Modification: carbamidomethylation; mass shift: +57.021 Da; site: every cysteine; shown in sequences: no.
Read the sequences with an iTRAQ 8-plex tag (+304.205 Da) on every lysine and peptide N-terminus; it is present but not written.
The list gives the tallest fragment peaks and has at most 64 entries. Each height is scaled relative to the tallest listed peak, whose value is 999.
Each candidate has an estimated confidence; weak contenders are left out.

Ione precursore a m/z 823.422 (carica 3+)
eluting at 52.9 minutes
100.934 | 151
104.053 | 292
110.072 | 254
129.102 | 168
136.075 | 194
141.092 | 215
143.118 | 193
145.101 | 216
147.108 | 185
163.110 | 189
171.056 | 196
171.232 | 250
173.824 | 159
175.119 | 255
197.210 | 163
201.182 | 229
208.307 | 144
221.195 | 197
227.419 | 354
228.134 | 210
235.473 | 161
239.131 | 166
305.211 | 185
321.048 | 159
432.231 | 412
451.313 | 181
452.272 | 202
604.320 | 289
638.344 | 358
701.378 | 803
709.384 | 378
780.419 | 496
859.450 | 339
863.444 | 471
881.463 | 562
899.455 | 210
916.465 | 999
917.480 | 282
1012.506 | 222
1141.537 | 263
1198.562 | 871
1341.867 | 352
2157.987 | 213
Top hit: FGQ[+0.9840]AATMEGIGAIGGTPPAFNR
Conf.: strong
Modifications: deamidation on Q3
Chemical formula: C102[13C]7H170N29[15N]O33S
Bond coverage: 12 of 21
Protein: Non-POU domain-containing octamer-binding protein (NONO, A0A452DKZ8)
Position in protein: 434-455
Species: Capra hircus
Neutral mass: 2467.244 Da
Matched peaks:
104.05,imm(M)
175.12,y(1)
228.13,internal GIG
305.21,cleaved tag
604.32,y(5)
638.34,b(3)
701.38,y(6)
709.38,b(4)
780.42,b(5)
859.45,y(8)
863.44,b(6)-H2O
881.46,b(6)
916.47,y(9)
1012.51,b(7)
1141.54,b(8)
1198.56,b(9)

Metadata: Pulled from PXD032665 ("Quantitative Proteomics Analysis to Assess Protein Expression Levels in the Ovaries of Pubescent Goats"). Taxon: Capra hircus. The sample: strain: Anhui white goat; material: ovary; itraq mix: prepubertal and pubertal ovaries. Protease for the digest: trypsin. Instrument = Q Exactive HF.